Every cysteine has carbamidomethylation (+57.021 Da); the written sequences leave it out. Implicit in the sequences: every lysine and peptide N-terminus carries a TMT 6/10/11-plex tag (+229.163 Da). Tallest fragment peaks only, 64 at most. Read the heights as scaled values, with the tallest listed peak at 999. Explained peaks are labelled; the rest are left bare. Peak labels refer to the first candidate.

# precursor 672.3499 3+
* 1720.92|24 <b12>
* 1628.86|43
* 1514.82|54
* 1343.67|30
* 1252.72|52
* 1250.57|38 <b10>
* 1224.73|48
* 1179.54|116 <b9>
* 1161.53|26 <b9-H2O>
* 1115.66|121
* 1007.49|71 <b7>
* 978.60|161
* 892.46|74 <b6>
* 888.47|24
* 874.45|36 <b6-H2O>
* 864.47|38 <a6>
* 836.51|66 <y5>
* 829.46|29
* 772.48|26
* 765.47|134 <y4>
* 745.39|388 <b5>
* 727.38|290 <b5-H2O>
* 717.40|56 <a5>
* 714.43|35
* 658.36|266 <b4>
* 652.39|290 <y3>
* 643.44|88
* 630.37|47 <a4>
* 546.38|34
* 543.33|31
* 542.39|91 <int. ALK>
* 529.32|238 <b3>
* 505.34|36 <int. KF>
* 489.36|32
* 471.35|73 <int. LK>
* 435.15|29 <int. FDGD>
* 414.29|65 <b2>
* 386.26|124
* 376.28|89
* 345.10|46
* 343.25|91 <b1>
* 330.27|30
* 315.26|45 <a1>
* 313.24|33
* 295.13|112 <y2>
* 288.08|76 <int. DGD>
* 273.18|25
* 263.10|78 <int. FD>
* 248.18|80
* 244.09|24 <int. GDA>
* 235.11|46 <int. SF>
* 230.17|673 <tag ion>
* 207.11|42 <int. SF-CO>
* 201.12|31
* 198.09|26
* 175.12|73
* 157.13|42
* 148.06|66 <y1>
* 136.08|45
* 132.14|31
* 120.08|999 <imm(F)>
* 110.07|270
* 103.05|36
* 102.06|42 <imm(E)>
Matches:
1. IADESFDGDALKFE	99%
Modifications: only the fixed ones; Chemical formula: C85[13C]8H141N17[15N]2O30; Error: -1.1 ppm; Protein match: Ferredoxin (EIH03_15600, A0AB37XN93); Taxon: Staphylococcus aureus; Observed mass: 2014.028 Da; Residues whose order the peaks leave open: G8-D9

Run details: Sample species: Staphylococcus aureus. Sample details: tmt mix: ticagrelor doses and temperatures (2D thermal proteome profiling). Digested with trypsin. The peptides were measured on Q Exactive.